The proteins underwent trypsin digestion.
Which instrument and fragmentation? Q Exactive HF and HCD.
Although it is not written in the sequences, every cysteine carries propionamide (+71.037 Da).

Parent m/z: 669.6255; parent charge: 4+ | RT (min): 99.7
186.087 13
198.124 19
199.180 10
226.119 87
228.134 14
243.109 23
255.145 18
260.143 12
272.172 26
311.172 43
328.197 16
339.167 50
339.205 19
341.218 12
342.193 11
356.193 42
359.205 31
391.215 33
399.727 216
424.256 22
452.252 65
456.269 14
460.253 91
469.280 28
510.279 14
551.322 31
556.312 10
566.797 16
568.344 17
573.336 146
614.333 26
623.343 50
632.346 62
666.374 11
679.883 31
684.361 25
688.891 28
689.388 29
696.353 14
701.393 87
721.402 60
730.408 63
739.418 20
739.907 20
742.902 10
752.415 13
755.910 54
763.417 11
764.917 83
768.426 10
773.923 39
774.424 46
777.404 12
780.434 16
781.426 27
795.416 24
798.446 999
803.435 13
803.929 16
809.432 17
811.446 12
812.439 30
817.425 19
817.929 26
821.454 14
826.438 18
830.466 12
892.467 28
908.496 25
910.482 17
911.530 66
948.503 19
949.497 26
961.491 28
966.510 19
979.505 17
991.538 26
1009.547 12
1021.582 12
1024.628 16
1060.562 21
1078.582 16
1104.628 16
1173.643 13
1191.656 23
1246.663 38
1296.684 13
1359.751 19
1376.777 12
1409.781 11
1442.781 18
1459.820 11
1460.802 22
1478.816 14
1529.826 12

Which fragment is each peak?
186.087 (b2); 198.124 (PQ-CO internal); 226.119 (PQ internal); 228.134 (GGL internal); 243.109 (b3); 255.145 (y2-NH3); 272.172 (y2); 328.197 (a4); 339.167 (b4-NH3); 339.205 (LPQ internal); 341.218 (GGLL internal); 342.193 (y6-H2O 2+); 356.193 (b4); 359.205 (y3); 391.215 (y7-NH3 2+); 399.727 (y7 2+); 452.252 (b5-NH3); 456.269 (y8 2+); 460.253 (y4); 469.280 (b5); 551.322 (b6-NH3); 556.312 (y5-NH3); 566.797 (b11-H2O 2+); 568.344 (b6); 573.336 (y5); 623.343 (b12-H2O 2+); 632.346 (b12 2+); 679.883 (b13-H2O 2+); 684.361 (y6-NH3); 688.891 (b13 2+); 689.388 (b13 2+ iso1); 701.393 (y6); 730.408 (b14-H2O 2+); 739.418 (b14 2+); 780.434 (y7-H2O); 781.426 (y7-NH3); 798.446 (y7); 811.446 (b8-H2O); 812.439 (b8-NH3); 817.425 (b15-H2O 2+); 817.929 (b15-NH3 2+); 826.438 (b15 2+); 911.530 (y8); 948.503 (b9-H2O); 949.497 (b9-NH3); 966.510 (b9); 1024.628 (y9); 1246.663 (b12-NH3); 1359.751 (b13-NH3); 1376.777 (b13); 1459.820 (b14-H2O); 1460.802 (b14-NH3)

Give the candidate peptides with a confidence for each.
1. QGGLLVNFHPSILTCLLPQLTSPR (99%)